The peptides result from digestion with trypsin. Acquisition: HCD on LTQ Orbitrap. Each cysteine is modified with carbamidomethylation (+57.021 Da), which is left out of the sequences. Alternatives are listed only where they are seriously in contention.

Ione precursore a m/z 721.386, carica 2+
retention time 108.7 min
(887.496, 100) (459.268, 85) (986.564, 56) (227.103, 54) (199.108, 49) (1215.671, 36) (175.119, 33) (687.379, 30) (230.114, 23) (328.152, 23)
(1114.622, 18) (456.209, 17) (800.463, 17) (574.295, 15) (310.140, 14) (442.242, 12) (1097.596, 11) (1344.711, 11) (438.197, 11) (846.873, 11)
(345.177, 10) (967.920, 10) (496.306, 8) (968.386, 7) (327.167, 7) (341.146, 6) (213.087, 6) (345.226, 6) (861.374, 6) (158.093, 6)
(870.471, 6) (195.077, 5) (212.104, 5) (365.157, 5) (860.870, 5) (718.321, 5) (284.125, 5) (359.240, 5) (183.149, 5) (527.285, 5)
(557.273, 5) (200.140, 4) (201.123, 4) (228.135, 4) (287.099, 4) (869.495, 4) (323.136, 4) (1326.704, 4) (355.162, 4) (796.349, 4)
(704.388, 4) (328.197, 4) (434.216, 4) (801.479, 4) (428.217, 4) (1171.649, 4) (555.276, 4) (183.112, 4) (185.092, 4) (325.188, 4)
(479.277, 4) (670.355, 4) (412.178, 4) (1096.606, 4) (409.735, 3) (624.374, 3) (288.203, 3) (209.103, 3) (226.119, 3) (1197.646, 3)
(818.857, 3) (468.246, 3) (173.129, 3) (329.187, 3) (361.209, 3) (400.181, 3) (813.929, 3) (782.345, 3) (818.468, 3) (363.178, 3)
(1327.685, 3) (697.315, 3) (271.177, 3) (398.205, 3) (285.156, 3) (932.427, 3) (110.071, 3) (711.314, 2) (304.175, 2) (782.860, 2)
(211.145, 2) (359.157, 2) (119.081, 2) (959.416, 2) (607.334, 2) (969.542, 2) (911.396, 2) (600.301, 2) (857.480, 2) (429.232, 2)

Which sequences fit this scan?
PETQVSILDNGLR - 0.99

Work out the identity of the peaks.
y_1-NH3+ at 158.093, int. SI-CO at 173.129, y_1+ at 175.119, int. SI-H2O at 183.112, a_2+ at 199.108, int. QV-CO at 200.140, int. SI at 201.123, int. TQ-H2O at 212.104, b_2+ at 227.103, int. QV at 228.135, int. TQ at 230.114, y_2-NH3+ at 271.177, int. NGL at 285.156, int. DNG at 287.099, y_2+ at 288.203, b_3-H2O+ at 310.140, b_3+ at 328.152, y_3-NH3+ at 328.197, int. ETQ-H2O at 341.146, y_3+ at 345.226, int. ETQ at 359.157, int. LDNG at 400.181, a_4+ at 428.217, int. SILD at 429.232, b_4-H2O+ at 438.197, y_4-NH3+ at 442.242, b_4+ at 456.209, y_4+ at 459.268, a_5+ at 527.285, b_5+ at 555.276, y_5-NH3+ at 557.273, y_5+ at 574.295, y_6-NH3+ at 670.355, y_6+ at 687.379, y_7+ at 800.463, y_8-NH3+ at 870.471, y_8+ at 887.496, y_9-NH3+ at 969.542, y_9+ at 986.564, y_10-H2O+ at 1096.606, y_10-NH3+ at 1097.596, y_10+ at 1114.622, y_11+ at 1215.671, y_12-H2O+ at 1326.704, y_12-NH3+ at 1327.685, y_12+ at 1344.711

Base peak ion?
The ion observed at m/z 887.496 is y_8+. It represents the last 8 residues (SILDNGLR), charge 1+.

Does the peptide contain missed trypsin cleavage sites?
Zero.

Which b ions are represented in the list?
b2, b3, b4 and b5.